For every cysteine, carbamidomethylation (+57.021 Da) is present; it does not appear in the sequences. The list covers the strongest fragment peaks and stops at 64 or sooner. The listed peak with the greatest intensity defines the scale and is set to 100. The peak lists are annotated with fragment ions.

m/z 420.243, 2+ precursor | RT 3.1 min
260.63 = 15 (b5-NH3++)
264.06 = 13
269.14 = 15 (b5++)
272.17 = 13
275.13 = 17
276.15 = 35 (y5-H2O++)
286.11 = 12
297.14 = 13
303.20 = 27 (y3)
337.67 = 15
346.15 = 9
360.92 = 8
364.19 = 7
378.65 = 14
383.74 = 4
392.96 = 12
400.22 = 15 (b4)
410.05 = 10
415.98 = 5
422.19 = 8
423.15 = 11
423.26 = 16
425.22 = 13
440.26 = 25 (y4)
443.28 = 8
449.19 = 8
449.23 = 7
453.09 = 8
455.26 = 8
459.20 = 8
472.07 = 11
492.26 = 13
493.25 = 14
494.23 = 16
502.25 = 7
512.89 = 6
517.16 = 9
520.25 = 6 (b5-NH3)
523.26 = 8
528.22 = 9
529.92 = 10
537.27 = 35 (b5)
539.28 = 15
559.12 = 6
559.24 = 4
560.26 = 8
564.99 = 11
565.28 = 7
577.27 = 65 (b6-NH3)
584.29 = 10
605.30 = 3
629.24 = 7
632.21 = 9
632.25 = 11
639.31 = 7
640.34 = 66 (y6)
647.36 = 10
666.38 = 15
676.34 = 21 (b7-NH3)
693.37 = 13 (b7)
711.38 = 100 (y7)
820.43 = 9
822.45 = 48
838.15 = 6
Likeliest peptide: KAAEHGVK, strong
Modifications: none | Chemical formula: C36H62N12O11 | Monoisotopic mass: 838.4661 Da | Protein match: Small ribosomal subunit protein uS11 (rpsK, B8H4F7) | Residues: 73-80 | Precursor neutral mass: 838.471 Da | Residues the ladder does not order: A3-E4, G6-V7

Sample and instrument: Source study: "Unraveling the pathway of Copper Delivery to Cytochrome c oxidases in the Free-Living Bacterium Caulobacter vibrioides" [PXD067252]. The origin of the sample is Caulobacter vibrioides NA1000. Recorded for this sample: strain: NA1000; material: whole cells. Protease for the digest: trypsin. Run on timsTOF Pro.